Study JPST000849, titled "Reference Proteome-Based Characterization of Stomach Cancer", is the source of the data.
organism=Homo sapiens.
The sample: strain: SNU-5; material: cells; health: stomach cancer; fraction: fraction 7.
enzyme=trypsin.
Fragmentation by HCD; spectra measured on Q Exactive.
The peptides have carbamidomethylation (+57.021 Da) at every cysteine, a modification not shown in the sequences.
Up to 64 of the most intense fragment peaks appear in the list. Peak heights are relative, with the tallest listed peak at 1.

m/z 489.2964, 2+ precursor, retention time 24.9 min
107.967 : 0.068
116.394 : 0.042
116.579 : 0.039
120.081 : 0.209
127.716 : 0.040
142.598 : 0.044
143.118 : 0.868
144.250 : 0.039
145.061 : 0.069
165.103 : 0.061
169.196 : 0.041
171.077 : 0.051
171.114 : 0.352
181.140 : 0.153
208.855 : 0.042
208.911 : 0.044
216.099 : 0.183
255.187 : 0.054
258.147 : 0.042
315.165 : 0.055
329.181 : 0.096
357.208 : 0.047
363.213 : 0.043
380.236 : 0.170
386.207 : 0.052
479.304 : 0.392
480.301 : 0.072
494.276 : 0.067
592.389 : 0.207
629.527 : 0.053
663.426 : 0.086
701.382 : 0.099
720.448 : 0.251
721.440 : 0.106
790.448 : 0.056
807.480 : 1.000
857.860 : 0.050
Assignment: AVSGAIVAQR(+6)
Probability: 99%
Other contenders: none
Elemental formula: C35[13C]6H74N14O13
Calculated monoisotopic mass: 976.5761 Da
Precursor error: +2.2 ppm
Intensity explained: 76%
Bonds covered: 7 of 9
Protein match: Pleckstrin homology domain-containing family A member 1 (PLEKHA1, Q9HB21)
Residues: 283-292
Organism: Homo sapiens
Order taken from the database: A1-V2, A8-Q9
Fragment matches: 181.140 (y(1)) | 380.236 (y(3)) | 479.304 (y(4)) | 592.389 (y(5)) | 663.426 (y(6)) | 720.448 (y(7)) | 807.480 (y(8)) | 171.114 (b(2)) | 258.147 (b(3)) | 315.165 (b(4)) | 386.207 (b(5)) | 363.213 (y(3)-NH3) | 790.448 (y(8)-NH3) | 143.118 (a(2)) | 145.061 (SG internal) | 216.099 (SGA internal) | 329.181 (SGAI internal)